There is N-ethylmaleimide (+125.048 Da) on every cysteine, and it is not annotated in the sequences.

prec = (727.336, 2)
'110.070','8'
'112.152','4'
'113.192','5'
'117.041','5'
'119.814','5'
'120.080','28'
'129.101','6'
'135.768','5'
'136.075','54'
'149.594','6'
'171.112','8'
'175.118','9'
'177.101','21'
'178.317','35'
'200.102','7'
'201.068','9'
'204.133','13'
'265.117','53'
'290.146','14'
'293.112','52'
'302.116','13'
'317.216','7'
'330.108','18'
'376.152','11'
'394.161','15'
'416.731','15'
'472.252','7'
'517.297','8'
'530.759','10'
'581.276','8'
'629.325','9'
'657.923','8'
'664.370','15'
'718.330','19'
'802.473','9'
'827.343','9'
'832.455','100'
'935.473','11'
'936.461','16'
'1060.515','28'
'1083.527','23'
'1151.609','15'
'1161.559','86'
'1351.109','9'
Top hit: YETCPAFAEIGK, probability 0.99
Chemical formula: C66H96N14O21S; Explained intensity: 67%; Backbone bonds with an ion: 7 of 11; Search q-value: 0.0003; Measured neutral mass: 1452.657 Da; Order not fixed by the main ion series: Y1-E2, P5-A6, A8-E9, G11-K12
Explained peaks:
| m/z | ion |
|---|---|
| 204.133 | y2 +GK |
| 317.216 | y3 +I |
| 517.297 | y5 +AE |
| 664.370 | y6 +F |
| 832.455 | y8 +PA |
| 416.731 | y8(2+) |
| 1060.515 | y9 +C |
| 530.759 | y9(2+) |
| 1161.559 | y10 +T |
| 581.276 | y10(2+) |
| 293.112 | b2 +YE |
| 394.161 | b3 +T |
| 129.101 | y1-H2O |
| 376.152 | b3-H2O |
| 265.117 | a2 |
| 718.330 | prec-H2O(2+) |
| 171.112 | int(IG) |
| 629.325 | int(PAFAEI) |
| 120.080 | immonium F |
| 136.075 | immonium Y |

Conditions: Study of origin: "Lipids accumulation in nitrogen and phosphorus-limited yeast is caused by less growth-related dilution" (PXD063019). Species in the dataset: Yarrowia lipolytica and Rhodotorula toruloides. Sample details: strain: IFO0880; material: cells; method: label-free data-dependent acquisition, Orbitrap Fusion Lumos. The proteins had been digested by trypsin. The technique used to fragment the peptides was HCD.